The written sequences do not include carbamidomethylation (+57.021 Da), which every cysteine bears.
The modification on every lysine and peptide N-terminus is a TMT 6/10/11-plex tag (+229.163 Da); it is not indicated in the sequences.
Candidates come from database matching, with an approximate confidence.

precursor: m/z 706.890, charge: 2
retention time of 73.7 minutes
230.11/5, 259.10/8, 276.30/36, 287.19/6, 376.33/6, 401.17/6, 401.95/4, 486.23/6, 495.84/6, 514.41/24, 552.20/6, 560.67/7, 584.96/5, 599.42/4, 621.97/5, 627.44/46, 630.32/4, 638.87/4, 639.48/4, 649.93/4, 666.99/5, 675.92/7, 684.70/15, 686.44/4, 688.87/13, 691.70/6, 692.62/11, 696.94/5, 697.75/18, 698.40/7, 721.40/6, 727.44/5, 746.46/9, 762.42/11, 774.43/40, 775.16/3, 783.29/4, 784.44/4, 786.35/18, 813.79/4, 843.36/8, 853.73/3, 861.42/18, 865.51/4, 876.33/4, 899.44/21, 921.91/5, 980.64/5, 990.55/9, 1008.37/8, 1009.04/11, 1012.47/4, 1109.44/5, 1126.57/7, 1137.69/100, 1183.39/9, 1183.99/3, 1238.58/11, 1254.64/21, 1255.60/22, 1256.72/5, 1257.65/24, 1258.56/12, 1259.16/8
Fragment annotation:
276.30,y2
287.19,b1
401.17,b2
486.23,a3
514.41,b3
552.20,y4
599.42,a4
627.44,b4
639.48,y5
697.75,parent-H2O(2+)
746.46,a5
774.43,b5
786.35,y6
843.36,b6-H2O
861.42,b6
899.44,y7
980.64,a7
990.55,b7-H2O
1008.37,b7
1012.47,y8
1126.57,y9
1137.69,b8
1238.58,b9
Possible sequences: {"GNLLFSFETR": "very high, 99%"}
Modified residues: only the fixed ones
Calculated mass: 1411.7663 Da
Intensity explained: 57%
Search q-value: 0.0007
Source protein: Sesquipedalian-2 (Pheta2, Q14B98)
Residues whose order the peaks leave open: none

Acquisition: Species listed for the study: Homo sapiens and Mus musculus. The sample: material: sorted blood reticulocytes; method: TMT multiplexed, SPS-MS3 with FAIMS; fraction: BPRP fraction 04. Enzymatic digestion was performed using trypsin. How were the ions fragmented? By CID. Fragments were measured at unit resolution, so match them within 0.5 m/z.